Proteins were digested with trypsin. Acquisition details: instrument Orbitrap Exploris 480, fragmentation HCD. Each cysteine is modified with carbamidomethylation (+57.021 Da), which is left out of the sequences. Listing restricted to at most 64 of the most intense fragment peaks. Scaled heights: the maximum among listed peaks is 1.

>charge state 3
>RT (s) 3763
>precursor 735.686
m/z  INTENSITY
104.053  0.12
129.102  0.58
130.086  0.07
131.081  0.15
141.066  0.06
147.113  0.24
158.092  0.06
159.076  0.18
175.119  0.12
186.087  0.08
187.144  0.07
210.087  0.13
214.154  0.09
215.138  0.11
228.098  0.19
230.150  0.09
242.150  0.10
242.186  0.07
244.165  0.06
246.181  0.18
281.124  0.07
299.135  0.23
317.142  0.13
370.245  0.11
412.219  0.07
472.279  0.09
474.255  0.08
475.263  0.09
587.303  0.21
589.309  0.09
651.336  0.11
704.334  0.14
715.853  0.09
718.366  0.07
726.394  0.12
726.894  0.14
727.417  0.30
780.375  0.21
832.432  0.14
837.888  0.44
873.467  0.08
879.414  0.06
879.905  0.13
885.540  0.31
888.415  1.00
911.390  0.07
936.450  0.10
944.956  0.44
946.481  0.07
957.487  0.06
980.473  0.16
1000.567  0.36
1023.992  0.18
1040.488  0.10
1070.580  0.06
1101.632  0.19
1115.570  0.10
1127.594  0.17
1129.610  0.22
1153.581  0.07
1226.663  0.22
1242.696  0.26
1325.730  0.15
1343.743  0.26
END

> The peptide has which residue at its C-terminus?
Arginine (R)

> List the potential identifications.
- GTSALTDEENNQIKDEVWR	99%

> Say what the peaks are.
y1 175.119, y4 589.309, y5 704.334, y6 832.432, y10 2+ 651.336, y11 2+ 715.853, y12 2+ 780.375, y13 2+ 837.888, y14 2+ 888.415, y15 2+ 944.956, y16 2+ 980.473, y17 2+ 1023.992, b2 159.076, b4 317.142, y1-NH3 158.092, y14-H2O 2+ 879.414, y14-NH3 2+ 879.905, y15-NH3 2+ 936.450, b2-H2O 141.066, b3-H2O 228.098, b4-H2O 299.135, b5-H2O 412.219, a2 131.081, internal LT-CO 187.144, internal QI-CO 214.154, internal LT 215.138, internal QI 242.150, internal IK 242.186, internal QIK 370.245

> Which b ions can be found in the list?
b2 and b4.